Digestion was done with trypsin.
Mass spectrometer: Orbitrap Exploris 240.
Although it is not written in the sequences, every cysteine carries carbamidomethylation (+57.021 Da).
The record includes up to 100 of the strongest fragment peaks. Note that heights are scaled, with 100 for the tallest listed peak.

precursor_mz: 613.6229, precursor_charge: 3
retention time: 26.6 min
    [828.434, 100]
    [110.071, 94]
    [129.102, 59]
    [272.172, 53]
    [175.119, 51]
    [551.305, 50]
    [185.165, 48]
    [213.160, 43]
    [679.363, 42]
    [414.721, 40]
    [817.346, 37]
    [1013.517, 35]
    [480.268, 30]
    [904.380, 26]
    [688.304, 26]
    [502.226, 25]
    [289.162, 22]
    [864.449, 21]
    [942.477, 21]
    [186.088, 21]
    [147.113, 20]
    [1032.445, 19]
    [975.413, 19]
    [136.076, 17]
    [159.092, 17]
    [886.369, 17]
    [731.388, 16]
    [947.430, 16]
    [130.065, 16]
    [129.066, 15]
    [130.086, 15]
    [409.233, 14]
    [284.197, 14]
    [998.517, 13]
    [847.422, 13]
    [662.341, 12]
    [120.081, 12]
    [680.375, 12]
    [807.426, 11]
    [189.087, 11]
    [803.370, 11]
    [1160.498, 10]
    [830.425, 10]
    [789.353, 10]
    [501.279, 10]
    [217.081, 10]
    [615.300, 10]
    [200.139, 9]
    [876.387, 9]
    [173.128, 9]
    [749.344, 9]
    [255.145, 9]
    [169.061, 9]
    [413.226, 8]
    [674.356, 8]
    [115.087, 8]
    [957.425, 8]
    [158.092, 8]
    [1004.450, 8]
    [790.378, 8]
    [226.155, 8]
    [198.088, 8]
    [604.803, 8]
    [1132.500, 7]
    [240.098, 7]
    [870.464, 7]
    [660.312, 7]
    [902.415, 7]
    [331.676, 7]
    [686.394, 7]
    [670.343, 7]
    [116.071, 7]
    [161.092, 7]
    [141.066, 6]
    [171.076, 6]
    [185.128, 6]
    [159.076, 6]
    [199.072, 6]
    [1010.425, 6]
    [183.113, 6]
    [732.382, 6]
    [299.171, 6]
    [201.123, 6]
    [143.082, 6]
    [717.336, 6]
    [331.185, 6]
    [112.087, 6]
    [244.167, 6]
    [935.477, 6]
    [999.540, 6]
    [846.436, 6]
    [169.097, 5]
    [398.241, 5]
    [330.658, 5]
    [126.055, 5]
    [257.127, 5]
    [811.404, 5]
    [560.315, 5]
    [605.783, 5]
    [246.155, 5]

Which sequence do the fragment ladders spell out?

The 3+ precursor ion, m/z 613.6229, has neutral mass 1837.847 Da.

The y series goes from the C-terminus, and its starting value is water plus a proton (19.018):
y1 175.119: +156.101 = R
y2 272.172: +97.053 = P
y3 409.233: +137.061 = H
y4 480.268: +71.035 = A
y5 551.305: +71.037 = A
y6 679.363: +128.058 = Q
y7 807.426: +128.063 = Q
y8 864.449: +57.023 = G
y9 935.477: +71.028 = A
Step from the last y ion to MH+: 903.38 = a gap, left open

The b ladder begins at 1.007 (a proton) and is read from the N-terminus:
b? 502.226: +501.219 = a gap, left open
b? 688.304: +186.078 = W
b? 817.346: +129.042 = E
b? 904.380: +87.034 = S
b? 975.413: +71.033 = A
b? 1032.445: +57.032 = G
b? 1160.498: +128.053 = Q

So far the sequence reads (501.219 Da)WESAGQQAAHPR, with masses in place of the unread parts.

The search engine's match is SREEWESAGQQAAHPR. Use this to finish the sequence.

SREE weighs 501.218, for the gap of 501.219.
The whole peptide comes to 1837.846 Da, against 1837.847 measured.

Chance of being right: 0.99
Assigned peaks:
m/z 110.07: H immonium
m/z 112.09: R-NH3 immonium
m/z 115.09: int(AA-CO)
m/z 129.07: int(AG)
m/z 141.07: int(SA-H2O)
m/z 143.08: int(AA)
m/z 158.09: y1-NH3
m/z 159.08: int(SA)
m/z 159.09: W immonium
m/z 175.12: y1
m/z 186.09: int(GQ)
m/z 189.09: int(ES-CO)
m/z 199.07: int(ES-H2O)
m/z 217.08: int(ES)
m/z 255.15: y2-NH3
m/z 257.13: int(QQ)
m/z 272.17: y2
m/z 331.68: y6-NH3++
m/z 409.23: y3
m/z 480.27: y4
m/z 502.23: b4
m/z 551.31: y5
m/z 660.31: y12-H2O++
m/z 662.34: y6-NH3
m/z 679.36: y6
m/z 688.30: b5
m/z 789.35: y14-H2O++
m/z 807.43: y7
m/z 817.35: b6
m/z 847.42: y8-NH3
m/z 864.45: y8
m/z 876.39: a7
m/z 886.37: b7-H2O
m/z 904.38: b7
m/z 935.48: y9
m/z 975.41: b8
m/z 1004.45: a9
m/z 1032.45: b9
m/z 1132.50: a10
m/z 1160.50: b10
Apparently also in the isolation window: VLANPGNSQVAR, charge 2, m/z 613.34; its peaks: b2 213.16, y2 246.16, b3 284.20, b4 398.24, y5 560.32, y6 674.36, y8 828.43, y9 942.48, y10 1013.52